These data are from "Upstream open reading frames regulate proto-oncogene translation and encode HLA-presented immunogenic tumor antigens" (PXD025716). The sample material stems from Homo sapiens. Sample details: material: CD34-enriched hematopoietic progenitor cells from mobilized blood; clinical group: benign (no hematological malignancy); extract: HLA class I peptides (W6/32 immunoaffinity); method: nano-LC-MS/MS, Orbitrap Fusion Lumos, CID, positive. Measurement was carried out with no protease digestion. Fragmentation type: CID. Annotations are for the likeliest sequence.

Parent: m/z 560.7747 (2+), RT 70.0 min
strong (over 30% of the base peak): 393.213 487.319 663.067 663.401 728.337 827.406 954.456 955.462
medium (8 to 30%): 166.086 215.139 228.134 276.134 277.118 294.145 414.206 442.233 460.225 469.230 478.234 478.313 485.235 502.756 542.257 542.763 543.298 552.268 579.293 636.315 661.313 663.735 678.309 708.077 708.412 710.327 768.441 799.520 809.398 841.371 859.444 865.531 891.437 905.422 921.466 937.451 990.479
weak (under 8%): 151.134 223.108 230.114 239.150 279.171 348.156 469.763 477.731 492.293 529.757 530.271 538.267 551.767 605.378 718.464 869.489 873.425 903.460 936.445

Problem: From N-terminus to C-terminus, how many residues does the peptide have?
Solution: 10 residues long.

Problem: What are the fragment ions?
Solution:
y1 +F	166.086
y2 +Q	294.145
y3 +V	393.213
y4 +W	579.293
y5 +G	636.315
y8 +PGT	891.437
b2 +TQ	230.114
b5 +PGT	485.235
b6 +G	542.257
b7 +W	728.337
b8 +V	827.406
b9 +Q	955.462
y2-18	276.134
y2-17	277.118
y8-18	873.425
b7-18	710.327
b8-18	809.398
b9-18	937.451
prec-18^2	551.767
VQ internal	228.134
prec-18^2 iso1	552.268

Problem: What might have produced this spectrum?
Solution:
1. TQPGTGWVQF (99%)